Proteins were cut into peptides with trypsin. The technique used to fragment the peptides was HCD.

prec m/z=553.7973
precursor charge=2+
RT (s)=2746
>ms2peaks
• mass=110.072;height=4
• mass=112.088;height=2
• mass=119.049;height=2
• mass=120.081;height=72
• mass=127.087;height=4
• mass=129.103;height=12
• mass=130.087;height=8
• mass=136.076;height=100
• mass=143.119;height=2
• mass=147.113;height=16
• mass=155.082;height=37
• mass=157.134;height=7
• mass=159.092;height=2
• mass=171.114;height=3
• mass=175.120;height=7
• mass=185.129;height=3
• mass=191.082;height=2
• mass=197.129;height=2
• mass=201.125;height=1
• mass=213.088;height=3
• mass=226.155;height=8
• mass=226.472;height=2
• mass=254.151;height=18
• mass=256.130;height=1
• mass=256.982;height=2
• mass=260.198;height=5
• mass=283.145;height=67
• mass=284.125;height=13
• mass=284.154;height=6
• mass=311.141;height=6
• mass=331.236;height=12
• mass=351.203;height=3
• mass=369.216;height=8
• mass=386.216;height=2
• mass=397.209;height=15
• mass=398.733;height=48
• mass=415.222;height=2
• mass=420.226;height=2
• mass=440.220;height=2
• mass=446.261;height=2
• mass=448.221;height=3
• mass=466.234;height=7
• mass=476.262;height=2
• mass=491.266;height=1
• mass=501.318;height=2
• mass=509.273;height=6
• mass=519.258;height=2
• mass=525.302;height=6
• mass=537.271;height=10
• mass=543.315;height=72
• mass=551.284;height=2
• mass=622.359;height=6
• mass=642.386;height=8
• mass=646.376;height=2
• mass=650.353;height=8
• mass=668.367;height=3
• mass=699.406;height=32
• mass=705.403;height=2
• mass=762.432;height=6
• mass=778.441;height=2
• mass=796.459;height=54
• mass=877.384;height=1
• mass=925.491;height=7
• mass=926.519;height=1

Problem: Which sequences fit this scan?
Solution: FYPGVPDALK
Conf.: 99%

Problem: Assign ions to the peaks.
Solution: 136.076 -> imm. Y | 120.081 -> imm. F | 543.315 -> y5 | 283.145 -> a2 | 796.459 -> y8 | 398.733 -> y8^2 | 155.082 -> internal PG | 699.406 -> y7 | 254.151 -> internal PGV | 147.113 -> y1 | 397.209 -> internal PDAL | 284.125 -> internal PDA | 331.236 -> y3 | 129.103 -> y1-18 | 537.271 -> internal PGVPDA | 642.386 -> y6 | 130.087 -> y1-17 | 157.134 -> internal AL-28 | 466.234 -> internal PGVPD | 311.141 -> b2 | 525.302 -> y5-18 | 260.198 -> y2 | 127.087 -> internal PG-28 | 213.088 -> internal PD | 185.129 -> internal AL | 351.203 -> internal PGVP | 446.261 -> y4 | 778.441 -> y8-18 | 197.129 -> internal VP

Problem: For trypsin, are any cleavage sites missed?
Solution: No missed sites.